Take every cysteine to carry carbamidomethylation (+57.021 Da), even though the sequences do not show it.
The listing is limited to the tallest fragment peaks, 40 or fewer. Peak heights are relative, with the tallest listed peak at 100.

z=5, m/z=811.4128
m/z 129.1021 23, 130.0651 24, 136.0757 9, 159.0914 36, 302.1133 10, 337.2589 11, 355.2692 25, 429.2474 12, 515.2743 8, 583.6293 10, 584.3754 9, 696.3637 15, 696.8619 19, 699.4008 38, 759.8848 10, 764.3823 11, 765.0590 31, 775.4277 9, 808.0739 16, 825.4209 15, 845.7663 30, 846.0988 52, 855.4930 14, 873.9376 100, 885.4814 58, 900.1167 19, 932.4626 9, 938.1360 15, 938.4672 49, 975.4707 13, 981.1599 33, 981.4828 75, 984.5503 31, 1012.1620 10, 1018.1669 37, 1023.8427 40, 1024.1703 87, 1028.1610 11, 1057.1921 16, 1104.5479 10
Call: KLLTQDWVQENYLEYRQVPGSNPARYEFLWGPR 99%
Mods: none
Theoretical neutral mass: 4052.0333 Da
Bond coverage: 17 of 32
From protein: Melanoma-associated antigen 4 (MAGEA4, P43358)
Location: 245-277
Order taken from the database: K1-L3, T4-Q5, Y15-Q17, G20-N22, P23-E27, F28-L29, W30-R33
Fragment annotation:
m/z 129.1021 23 (unknown), 130.0651 24 (unknown), 136.0757 9 (immonium Y), 159.0914 36 (immonium W), 302.1133 10 (int DW), 337.2589 11 (b3-H2O), 355.2692 25 (b3), 429.2474 12 (unknown), 515.2743 8 (y4), 583.6293 10 (unknown), 584.3754 9 (b5), 696.3637 15 (y11²⁺), 696.8619 19 (y11²⁺ isotope), 699.4008 38 (b6), 759.8848 10 (b12²⁺), 764.3823 11 (unknown), 765.0590 31 (y19³⁺), 775.4277 9 (y6), 808.0739 16 (y20³⁺), 825.4209 15 (y14²⁺), 845.7663 30 (y21³⁺), 846.0988 52 (y21³⁺ isotope), 855.4930 14 (unknown), 873.9376 100 (y15²⁺), 885.4814 58 (b7), 900.1167 19 (y22³⁺), 932.4626 9 (unknown), 938.1360 15 (y23³⁺), 938.4672 49 (y23³⁺ isotope), 975.4707 13 (unknown), 981.1599 33 (y24³⁺), 981.4828 75 (unknown), 984.5503 31 (b8), 1012.1620 10 (unknown), 1018.1669 37 (unknown), 1023.8427 40 (y25³⁺), 1024.1703 87 (y25³⁺ isotope), 1028.1610 11 (unknown), 1057.1921 16 (unknown), 1104.5479 10 (b17²⁺)

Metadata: Taxon: Homo sapiens. Peptides were generated by digestion with trypsin. How were the ions fragmented? By HCD.